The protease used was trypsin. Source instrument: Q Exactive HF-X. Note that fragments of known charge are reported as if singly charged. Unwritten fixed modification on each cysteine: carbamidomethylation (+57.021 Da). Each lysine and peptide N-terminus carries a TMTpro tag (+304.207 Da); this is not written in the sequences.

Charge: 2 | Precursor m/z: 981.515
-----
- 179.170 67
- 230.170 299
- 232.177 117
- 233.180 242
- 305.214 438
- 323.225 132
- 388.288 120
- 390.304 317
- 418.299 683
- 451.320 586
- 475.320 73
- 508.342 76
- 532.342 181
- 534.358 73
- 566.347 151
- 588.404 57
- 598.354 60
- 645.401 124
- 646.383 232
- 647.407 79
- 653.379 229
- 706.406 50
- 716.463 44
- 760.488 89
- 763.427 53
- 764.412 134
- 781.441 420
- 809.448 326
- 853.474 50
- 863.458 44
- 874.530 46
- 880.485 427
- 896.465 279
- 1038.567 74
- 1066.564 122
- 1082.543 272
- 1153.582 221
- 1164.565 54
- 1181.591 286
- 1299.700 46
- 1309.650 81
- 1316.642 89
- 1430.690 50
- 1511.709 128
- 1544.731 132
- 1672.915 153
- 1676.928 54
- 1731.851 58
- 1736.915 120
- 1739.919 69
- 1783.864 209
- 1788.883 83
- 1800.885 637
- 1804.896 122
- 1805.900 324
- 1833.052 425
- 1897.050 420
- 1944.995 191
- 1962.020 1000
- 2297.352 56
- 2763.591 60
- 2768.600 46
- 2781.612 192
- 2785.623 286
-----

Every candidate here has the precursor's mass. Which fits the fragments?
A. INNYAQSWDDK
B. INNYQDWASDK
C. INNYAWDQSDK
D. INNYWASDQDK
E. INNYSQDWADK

Candidate C: INNYAWDQSDK. Matched b and y fragment ions: 13 for A, 13 for B, 19 for C, 13 for D and 13 for E.

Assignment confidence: very strong, 99%
Interpreted peaks:
- 451.320: y(1)
- 566.347: y(2)
- 653.379: y(3)
- 781.441: y(4)
- 896.465: y(5)
- 1082.543: y(6)
- 1153.582: y(7)
- 1316.642: y(8)
- 1430.690: y(9)
- 1544.731: y(10)
- 418.299: b(1)
- 532.342: b(2)
- 646.383: b(3)
- 809.448: b(4)
- 880.485: b(5)
- 1066.564: b(6)
- 1181.591: b(7)
- 1309.650: b(8)
- 1511.709: b(10)
- 763.427: y(4)-18
- 764.412: y(4)-17
- 863.458: b(5)-17
- 1164.565: b(7)-17
- 390.304: a(1)
- 1038.567: a(6)
- 1962.020: precursor
- 305.214: tag ion